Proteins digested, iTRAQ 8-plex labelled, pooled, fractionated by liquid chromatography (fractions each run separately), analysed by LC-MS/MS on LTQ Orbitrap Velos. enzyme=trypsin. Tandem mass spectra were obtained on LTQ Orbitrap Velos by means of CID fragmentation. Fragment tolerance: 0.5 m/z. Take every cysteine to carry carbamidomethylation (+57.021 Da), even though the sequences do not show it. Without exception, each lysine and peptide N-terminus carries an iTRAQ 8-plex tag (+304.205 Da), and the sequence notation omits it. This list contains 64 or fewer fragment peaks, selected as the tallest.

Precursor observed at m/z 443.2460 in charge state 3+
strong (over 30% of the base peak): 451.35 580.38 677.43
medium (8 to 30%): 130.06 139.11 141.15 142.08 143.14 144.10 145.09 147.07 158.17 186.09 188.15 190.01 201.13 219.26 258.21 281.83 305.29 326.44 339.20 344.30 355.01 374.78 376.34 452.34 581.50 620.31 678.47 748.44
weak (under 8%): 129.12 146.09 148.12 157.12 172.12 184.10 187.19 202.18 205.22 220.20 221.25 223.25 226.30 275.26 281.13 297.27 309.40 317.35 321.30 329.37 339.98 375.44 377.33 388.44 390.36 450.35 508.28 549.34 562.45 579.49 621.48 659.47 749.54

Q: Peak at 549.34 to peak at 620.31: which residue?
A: The distance between the peaks is 70.97, which fits the residue mass of alanine (A), 71.04.

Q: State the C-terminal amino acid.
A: Lysine, K.

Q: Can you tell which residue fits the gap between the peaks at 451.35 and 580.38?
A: The gap equals 129.03 and corresponds to glutamate (E), which has a residue mass of 129.04.

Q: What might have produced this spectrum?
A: EDAGAEK
Confidence in the match: 0.85
Could also be: AEDGAEK 0.10
The evidence is split between these peptides.

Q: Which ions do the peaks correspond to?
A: 451.35 = y1; 677.43 = b4; 580.38 = y2; 374.78 = b5^2+; 748.44 = b5; 620.31 = b3; 678.47 = b4 isotope; 452.34 = y1 isotope; 326.44 = y3^2+; 339.20 = b4^2+; 581.50 = y2 isotope; 355.01 = y4^2+; 562.45 = y2-H2O; 549.34 = b2; 749.54 = b5 isotope; 390.36 = y5^2+; 621.48 = b3 isotope

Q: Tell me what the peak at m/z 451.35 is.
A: Peak at m/z 451.35, assigned y1: the last residue (K), charge 1+.

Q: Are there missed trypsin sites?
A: There are none.

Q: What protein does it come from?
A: Protein unc-45 homolog A (Unc45a, Q32PZ3, Rattus norvegicus), residues 184 to 190; the same sequence is also encoded elsewhere (other genes: 1).